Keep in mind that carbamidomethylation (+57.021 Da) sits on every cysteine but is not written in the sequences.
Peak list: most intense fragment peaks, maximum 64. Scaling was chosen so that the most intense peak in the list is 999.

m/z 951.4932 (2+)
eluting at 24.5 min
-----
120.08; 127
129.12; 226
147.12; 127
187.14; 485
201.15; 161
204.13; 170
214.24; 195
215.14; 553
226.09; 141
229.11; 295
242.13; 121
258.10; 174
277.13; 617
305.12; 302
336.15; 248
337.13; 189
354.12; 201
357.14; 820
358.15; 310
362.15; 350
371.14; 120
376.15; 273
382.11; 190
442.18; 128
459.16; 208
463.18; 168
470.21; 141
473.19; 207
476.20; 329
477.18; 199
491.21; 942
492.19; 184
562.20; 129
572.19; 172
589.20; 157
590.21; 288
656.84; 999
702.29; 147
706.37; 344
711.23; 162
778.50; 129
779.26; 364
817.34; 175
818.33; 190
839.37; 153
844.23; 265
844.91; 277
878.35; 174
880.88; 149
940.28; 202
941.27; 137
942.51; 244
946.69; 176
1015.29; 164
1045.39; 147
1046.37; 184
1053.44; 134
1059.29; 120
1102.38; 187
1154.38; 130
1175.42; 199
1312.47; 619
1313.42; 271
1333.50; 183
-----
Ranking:
  TIFEVPLSHVSQCVTGK, secure
Modifications: only the fixed ones
Theoretical neutral mass: 1900.9717 Da
Intensity explained: 48%
Backbone bonds with an ion: 11 of 16
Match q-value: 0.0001
Precursor neutral mass: 1900.972 Da
Residues the ladder does not order: T1-I2, P6-L7, S11-V14
Identified fragments: {"147.12": "y1", "204.13": "y2", "305.12": "y3", "779.26": "y7", "878.35": "y8", "1015.29": "y9", "1102.38": "y10", "1312.47": "y12", "656.84": "y12^2", "706.37": "y13^2", "215.14": "b2", "362.15": "b3", "491.21": "b4", "590.21": "b5", "129.12": "y1-H2O", "473.19": "b4-H2O", "572.19": "b5-H2O", "187.14": "a2", "463.18": "a4", "562.20": "a5 or b10^2", "942.51": "p-H2O^2", "120.08": "imm. F", "492.19": "b4 iso1", "1313.42": "y12 iso1"}

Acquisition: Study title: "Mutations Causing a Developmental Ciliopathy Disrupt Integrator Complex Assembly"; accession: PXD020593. Organisms in this study: Drosophila melanogaster and Homo sapiens. Conditions of this sample: strain: S2. Digest: trypsin. Run on Orbitrap Fusion. Expect fragment mass errors of up to 0.5 m/z.